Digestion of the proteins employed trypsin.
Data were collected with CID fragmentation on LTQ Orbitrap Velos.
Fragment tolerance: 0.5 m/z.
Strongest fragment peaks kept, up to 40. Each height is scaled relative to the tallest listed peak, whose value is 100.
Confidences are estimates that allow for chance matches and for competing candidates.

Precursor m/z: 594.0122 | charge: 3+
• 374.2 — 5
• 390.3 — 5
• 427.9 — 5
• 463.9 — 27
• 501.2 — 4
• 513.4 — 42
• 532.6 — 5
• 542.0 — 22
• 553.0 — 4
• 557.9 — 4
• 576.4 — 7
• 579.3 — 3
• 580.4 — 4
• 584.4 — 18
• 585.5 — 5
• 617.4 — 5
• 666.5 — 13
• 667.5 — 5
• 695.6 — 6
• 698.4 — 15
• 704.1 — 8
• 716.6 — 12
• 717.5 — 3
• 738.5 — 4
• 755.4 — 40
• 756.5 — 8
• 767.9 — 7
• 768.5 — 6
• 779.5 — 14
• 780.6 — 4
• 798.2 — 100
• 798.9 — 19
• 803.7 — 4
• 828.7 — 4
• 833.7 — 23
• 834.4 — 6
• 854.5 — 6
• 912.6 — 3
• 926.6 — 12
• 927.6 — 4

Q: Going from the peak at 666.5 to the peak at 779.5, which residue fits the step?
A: Subtraction gives 113.0, which matches the residue mass of leucine or isoleucine (L/I) (113.1).

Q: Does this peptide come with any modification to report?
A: The answer is no.

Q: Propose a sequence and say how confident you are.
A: VRPDVVIFVGNPLQAR
Chance of being right: 0.99

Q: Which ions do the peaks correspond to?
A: y3 at 374.2; b7²⁺ at 390.3; y8²⁺ at 427.9; b8²⁺ at 463.9; y9²⁺ at 501.2; b9²⁺ at 513.4; b10²⁺ at 542.0; y10²⁺ at 557.9; y5 at 584.4; y5 isotope at 585.5; b6 at 666.5; b6 isotope at 667.5; y6 at 698.4; b13²⁺ at 704.1; y7-NH3 at 738.5; y7 at 755.4; y7 isotope at 756.5; b14²⁺ at 767.9; b7 at 779.5; b7 isotope at 780.6; b15²⁺ at 803.7; y8 at 854.5; b8 at 926.6; b8 isotope at 927.6

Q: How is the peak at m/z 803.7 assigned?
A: m/z 803.7 is identified as b15²⁺, representing the first 15 residues (VRPDVVIFVGNPLQA), charge 2+.

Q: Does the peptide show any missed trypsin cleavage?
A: Missed sites: 0.

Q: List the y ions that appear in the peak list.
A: y3, y5, y6, y7, y8, y9 and y10.

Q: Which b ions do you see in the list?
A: b6, b7, b8, b9, b10, b13, b14 and b15.